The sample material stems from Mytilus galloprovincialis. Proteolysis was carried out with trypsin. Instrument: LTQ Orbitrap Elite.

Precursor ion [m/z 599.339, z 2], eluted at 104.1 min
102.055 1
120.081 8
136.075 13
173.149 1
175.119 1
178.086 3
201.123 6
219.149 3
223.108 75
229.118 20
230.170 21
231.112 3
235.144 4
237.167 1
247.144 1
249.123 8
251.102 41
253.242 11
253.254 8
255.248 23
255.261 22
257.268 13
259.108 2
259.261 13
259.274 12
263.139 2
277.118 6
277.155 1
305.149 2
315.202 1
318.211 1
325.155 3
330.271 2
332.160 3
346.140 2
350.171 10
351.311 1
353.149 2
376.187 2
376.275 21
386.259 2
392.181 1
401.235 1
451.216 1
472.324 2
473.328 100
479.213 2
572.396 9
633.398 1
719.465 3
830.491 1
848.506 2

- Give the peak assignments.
  imm. E = 102.06, imm. F = 120.08, imm. Y = 136.08, VE-CO internal = 201.12, FV-CO internal = 219.15, a2 = 223.11, VE internal = 229.12, whole tag = 230.17, YV-CO internal = 235.14, FV internal = 247.14, EF-CO internal = 249.12, b2 = 251.10, EF-H2O internal = 259.11, YV internal = 263.14, EF internal = 277.12, b3-H2O = 332.16, b3 = 350.17, VEF internal = 376.19, y1 = 376.28, YVE internal = 392.18, a4 = 451.22, y2 = 473.33, b4 = 479.21, y3 = 572.40, y4 = 719.47, y5-H2O = 830.49, y5 = 848.51

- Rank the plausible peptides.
  SYVEFVPK[TMT6plex] [very high]

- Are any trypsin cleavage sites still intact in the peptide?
  No, none.

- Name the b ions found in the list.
  b2, b3 and b4.

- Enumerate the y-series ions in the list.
  y1, y2, y3, y4 and y5.

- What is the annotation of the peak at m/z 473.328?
  At m/z 473.328: y2, corresponding to the last 2 residues (PK), charge 1+.